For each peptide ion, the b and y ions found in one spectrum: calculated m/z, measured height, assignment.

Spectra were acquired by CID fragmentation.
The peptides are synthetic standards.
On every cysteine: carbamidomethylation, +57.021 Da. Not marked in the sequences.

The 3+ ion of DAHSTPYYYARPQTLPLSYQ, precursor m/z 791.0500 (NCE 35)
310.140 <30> (y2+)
397.172 <30> (y3+)
607.309 <370> (y5+)
663.299 <90> (b11++)
720.393 <20> (y6+)
772.326 <30> (b7+)
775.855 <20> (b13++)
826.379 <50> (b14++)
882.921 <999> (b15++)
987.989 <310> (b17++)
1031.505 <280> (b18++)
1046.552 <30> (y9+)
1113.037 <390> (b19++)

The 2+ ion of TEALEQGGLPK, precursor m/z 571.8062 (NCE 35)
231.098 <370> (b2+)
244.166 <450> (y2+)
302.135 <300> (b3+)
357.250 <120> (y3+)
414.271 <60> (y4+)
415.219 <210> (b4+)
456.761 <140> (y9++)
471.293 <220> (y5+)
521.282 <20> (y10++)
544.261 <160> (b5+)
599.351 <300> (y6+)
672.320 <90> (b6+)
728.394 <629> (y7+)
729.341 <240> (b7+)
786.363 <100> (b8+)
841.478 <330> (y8+)
899.447 <739> (b9+)
912.515 <999> (y9+)
996.500 <30> (b10+)

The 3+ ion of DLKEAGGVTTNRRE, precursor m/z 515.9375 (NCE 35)
229.118 <16> (b2+)
466.749 <81> (y8++)
486.256 <64> (b4+)
495.260 <161> (y9++)
530.778 <387> (y10++)
557.293 <16> (b5+)
595.300 <999> (y11++)
659.347 <419> (y12++)

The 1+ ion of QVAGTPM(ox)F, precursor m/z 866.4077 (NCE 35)
313.122 <30> (y2+)
410.174 <999> (y3+)
457.241 <70> (b5+)
511.222 <30> (y4+)
639.281 <160> (y6+)
701.329 <60> (b7+)
738.349 <90> (y7+)

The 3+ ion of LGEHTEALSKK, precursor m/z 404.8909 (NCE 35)
147.113 <20> (y1+)
171.113 <20> (b2+)
238.166 <20> (y4++)
273.684 <70> (y5++)
334.156 <30> (b6++)
362.240 <80> (y3+)
369.674 <30> (b7++)
388.729 <70> (y7++)
426.217 <20> (b8++)
437.214 <20> (b4+)
457.259 <70> (y8++)
475.324 <50> (y4+)
521.780 <160> (y9++)
533.780 <40> (b10++)
546.361 <50> (y5+)
550.291 <999> (y10++)
667.305 <30> (b6+)
738.342 <40> (b7+)
851.426 <10> (b8+)

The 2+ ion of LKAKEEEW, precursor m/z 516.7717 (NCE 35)
205.097 <210> (y1+)
242.186 <170> (b2+)
313.223 <30> (b3+)
334.140 <20> (y2+)
414.727 <80> (b7++)
441.318 <90> (b4+)
460.230 <300> (y7++)
463.182 <20> (y3+)
570.361 <50> (b5+)
592.225 <20> (y4+)
699.404 <110> (b6+)
720.320 <90> (y5+)
791.357 <999> (y6+)
828.446 <420> (b7+)
919.452 <30> (y7+)